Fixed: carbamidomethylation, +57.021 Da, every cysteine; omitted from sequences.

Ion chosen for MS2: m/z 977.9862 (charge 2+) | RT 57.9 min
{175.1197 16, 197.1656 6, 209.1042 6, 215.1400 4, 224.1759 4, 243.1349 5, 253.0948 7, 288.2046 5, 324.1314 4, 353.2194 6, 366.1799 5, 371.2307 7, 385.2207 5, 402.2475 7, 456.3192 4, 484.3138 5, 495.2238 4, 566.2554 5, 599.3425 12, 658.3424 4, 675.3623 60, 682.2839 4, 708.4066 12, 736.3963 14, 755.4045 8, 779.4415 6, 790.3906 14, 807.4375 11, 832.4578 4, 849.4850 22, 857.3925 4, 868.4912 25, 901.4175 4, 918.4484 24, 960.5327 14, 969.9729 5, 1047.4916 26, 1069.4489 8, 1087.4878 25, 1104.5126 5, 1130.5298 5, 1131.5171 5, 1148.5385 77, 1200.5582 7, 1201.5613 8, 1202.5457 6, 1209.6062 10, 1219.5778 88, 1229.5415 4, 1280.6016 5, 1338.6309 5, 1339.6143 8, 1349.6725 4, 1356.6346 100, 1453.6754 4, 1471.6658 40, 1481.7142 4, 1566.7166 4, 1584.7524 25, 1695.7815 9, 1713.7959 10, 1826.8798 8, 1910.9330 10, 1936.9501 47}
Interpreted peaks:
y1: 175.1197
y2: 288.2046
y3: 402.2475
y5: 675.3623
y6: 790.3906
y7: 918.4484
y8: 1047.4916
y9: 1148.5385
y10: 1219.5778
y11: 1356.6346
y12: 1471.6658
y13: 1584.7524
y14: 1713.7959
y14²⁺: 857.3925
y15: 1826.8798
b3: 371.2307
b4: 484.3138
b5: 599.3425
b6: 736.3963
b7: 807.4375
y3-NH3: 385.2207
y5-NH3: 658.3424
y7-NH3: 901.4175
y9-H2O: 1130.5298
y9-NH3: 1131.5171
y9-NH3²⁺: 566.2554
y10-H2O: 1201.5613
y10-NH3: 1202.5457
y11-H2O: 1338.6309
y11-NH3: 1339.6143
y14-H2O: 1695.7815
b2-H2O: 224.1759
b3-H2O: 353.2194
a4: 456.3192
a6: 708.4066
a7: 779.4415
int(HA): 209.1042
int(LE-CO): 215.1400
int(LE): 243.1349
int(DH): 253.0948
int(DHA): 324.1314
int(LDH): 366.1799
int(ELDH): 495.2238
Peptide call: KLELDHATEQDCINIR
Assignment confidence: 99%
Modified residues: only the fixed ones
Calculated monoisotopic mass: 1953.9578 Da
Precursor mass error: +0.0 ppm
Matched intensity: 75%
Another precursor seems to contribute: QTWSSRPEDLPPSPTTR [z=2] - y7 755.4045, y8 868.4912, b9 1087.4878, b13 1481.7142

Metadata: The sample: organism: Cuerna striata; material: spermatostyles (pooled from several males); extract: SDS-PAGE gel slice, in-gel tryptic digest; fraction: gel slice 2. The protease here was trypsin. The measurements were made on Orbitrap Fusion Lumos.